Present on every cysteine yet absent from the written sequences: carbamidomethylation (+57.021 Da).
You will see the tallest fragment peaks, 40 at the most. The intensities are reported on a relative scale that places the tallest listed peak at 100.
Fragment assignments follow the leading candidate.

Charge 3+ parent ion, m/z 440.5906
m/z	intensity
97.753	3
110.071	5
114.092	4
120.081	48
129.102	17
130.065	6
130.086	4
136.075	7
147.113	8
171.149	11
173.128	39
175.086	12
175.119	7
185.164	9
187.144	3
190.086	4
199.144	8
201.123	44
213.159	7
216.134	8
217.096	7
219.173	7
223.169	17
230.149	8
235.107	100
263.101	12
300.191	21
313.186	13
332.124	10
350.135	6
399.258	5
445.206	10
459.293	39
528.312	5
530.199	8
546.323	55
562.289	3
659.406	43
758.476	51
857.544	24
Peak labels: 120.081 -> immonium F, 129.102 -> y1-H2O, 130.086 -> y1-NH3, 147.113 -> y1, 171.149 -> internal-VV-CO, 173.128 -> internal-SL-CO, 185.164 -> internal-LV-CO, 199.144 -> internal-VV, 201.123 -> internal-SL, 213.159 -> internal-LV, 216.134 -> internal-SK, 230.149 -> y4^2+, 235.107 -> a2, 263.101 -> b2, 300.191 -> internal-SLV, 313.186 -> internal-PSK, 332.124 -> b3-H2O, 350.135 -> b3, 399.258 -> internal-SLVV, 445.206 -> b4-H2O, 459.293 -> y4, 528.312 -> y5-H2O, 546.323 -> y5, 562.289 -> b5, 659.406 -> y6, 758.476 -> y7, 857.544 -> y8
Proposed peptides: {"DFSLVVISPSKK": "99%"}
Formula: C61H102N14O18
Precursor mass error: +0.2 ppm
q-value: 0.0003
From protein: Uncharacterized conserved protein, contains GH25 family domain (SAMN05444388_10521, A0A1M5NIJ6)
Position in protein: 67-78
Protein's organism: Flavobacterium johnsoniae
Order not fixed by the main ion series: D1-F2, P9-K11

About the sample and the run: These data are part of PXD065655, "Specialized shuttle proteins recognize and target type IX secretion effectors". The biological material was derived from Flavobacterium johnsoniae. Sample details: strain: CJ1827 (streptomycin-resistant derivative of ATCC 17061); material: cell lysate; medium: Casitone Yeast Extract (CYE); extract: anti-GFP co-immunoprecipitation after DSSO cross-linking. Digestion was done with trypsin. MS used: Q Exactive Plus. Charge deconvolution was applied to those fragments whose charge was readable.